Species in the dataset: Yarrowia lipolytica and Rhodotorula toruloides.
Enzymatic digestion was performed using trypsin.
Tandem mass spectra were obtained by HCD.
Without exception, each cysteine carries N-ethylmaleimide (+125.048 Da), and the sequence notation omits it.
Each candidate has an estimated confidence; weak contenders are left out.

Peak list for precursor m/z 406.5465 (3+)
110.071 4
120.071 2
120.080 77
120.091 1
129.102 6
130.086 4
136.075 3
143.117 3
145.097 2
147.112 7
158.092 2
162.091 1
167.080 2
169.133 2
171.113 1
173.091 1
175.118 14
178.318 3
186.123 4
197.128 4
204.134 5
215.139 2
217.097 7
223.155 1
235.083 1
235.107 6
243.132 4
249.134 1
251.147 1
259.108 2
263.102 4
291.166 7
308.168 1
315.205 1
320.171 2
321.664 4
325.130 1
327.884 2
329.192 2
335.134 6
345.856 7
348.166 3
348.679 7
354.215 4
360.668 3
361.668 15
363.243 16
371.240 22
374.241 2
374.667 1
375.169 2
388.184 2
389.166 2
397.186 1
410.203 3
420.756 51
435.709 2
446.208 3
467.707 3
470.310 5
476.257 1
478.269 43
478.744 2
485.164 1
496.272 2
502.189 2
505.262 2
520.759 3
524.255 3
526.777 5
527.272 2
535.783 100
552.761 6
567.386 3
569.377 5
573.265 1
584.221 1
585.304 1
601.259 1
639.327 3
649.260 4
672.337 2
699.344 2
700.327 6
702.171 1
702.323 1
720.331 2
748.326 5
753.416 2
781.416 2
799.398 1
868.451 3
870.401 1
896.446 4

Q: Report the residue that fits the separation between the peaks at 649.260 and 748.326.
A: The spacing comes out at 99.066. That corresponds to valine (V), residue mass 99.068.

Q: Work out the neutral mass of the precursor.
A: Subtract 1.00728 from the m/z and multiply the result by 3: 1216.618 Da.

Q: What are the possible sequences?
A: FDDDRVVPVR (high, 99%)

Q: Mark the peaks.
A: 120.080 immonium F, 158.092 y1-NH3, 169.133 internal VP-CO, 175.118 y1, 186.123 y3^2, 197.128 internal VP, 235.107 a2, 263.102 b2, 325.130 b5^2, 354.215 y3-NH3, 363.243 y6^2, 371.240 y3, 374.667 b6^2, 420.756 y7^2, 470.310 y4, 478.269 y8^2, 502.189 internal DDDR, 526.777 y9-H2O^2, 527.272 y9-NH3^2, 535.783 y9^2, 569.377 y5, 649.260 b5, 720.331 a6, 748.326 b6

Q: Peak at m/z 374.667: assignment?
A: m/z 374.667 is b6^2: the first 6 residues (FDDDRV), charge 2+.

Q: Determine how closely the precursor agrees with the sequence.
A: From the calculated m/z, 406.5473, an error of -1.9 ppm follows.

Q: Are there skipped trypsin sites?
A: Missed cleavages: 1; C-terminal to R5.